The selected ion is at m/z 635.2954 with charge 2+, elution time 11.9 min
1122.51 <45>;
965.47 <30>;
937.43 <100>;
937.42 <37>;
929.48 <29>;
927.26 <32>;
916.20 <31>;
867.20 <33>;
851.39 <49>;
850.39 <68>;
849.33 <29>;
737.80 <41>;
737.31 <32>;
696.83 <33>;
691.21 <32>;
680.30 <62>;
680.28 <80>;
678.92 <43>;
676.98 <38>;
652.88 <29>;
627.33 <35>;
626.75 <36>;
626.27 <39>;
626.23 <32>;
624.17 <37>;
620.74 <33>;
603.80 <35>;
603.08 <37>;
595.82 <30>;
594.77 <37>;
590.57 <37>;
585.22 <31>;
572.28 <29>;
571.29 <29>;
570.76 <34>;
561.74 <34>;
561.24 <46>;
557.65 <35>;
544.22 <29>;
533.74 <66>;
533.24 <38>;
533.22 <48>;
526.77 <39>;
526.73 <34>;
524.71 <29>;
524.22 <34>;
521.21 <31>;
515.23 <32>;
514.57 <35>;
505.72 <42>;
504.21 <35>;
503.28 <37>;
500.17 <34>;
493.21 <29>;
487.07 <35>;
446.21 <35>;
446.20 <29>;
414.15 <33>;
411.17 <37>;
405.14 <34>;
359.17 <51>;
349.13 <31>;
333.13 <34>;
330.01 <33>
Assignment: FGQSGLM[Oxidation]SSPSR 0.99
Molecular formula: C52H84N16O19S
Calculated monoisotopic mass: 1268.5819 Da
Error: -4.5 ppm
Bonds covered: 7 of 11
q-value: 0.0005
Source protein: Polypyrimidine tract-binding protein 1/2 (PTBP-A, A0AA51UAN1)
Neutral mass: 1268.576 Da
Residues the ladder does not order: G2-Q3, G5-L6, P10-R12
Annotated peaks: b3 at 333.13, y3 at 359.17, y4 at 446.21, y10-H2O²⁺ or y10-NH3²⁺ at 524.71, y5 at 533.22, y11²⁺ at 561.74, b6-H2O at 572.28, precursor-H2O²⁺ at 626.27, y6 at 680.28, b7 at 737.31, y8 at 850.39, y9 at 937.43, y11 at 1122.51

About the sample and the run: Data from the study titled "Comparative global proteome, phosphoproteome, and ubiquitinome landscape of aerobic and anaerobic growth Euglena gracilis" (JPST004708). The sample was prepared from Euglena gracilis. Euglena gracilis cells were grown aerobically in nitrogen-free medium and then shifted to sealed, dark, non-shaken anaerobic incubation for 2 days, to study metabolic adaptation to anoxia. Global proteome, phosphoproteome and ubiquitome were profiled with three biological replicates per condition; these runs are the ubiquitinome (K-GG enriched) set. Experimental condition: strain: NIES-48; material: cells; treatment: anaerobic (sealed, dark, no shaking, 2 days); medium: nitrogen-free modified Cramer-Myers medium pH 3.5; extract: K-epsilon-GG ubiquitin remnant peptide enrichment; method: timsTOF HT, 60 min gradient, DDA. Digestion enzyme: trypsin. Fragment tolerance: 0.5 m/z.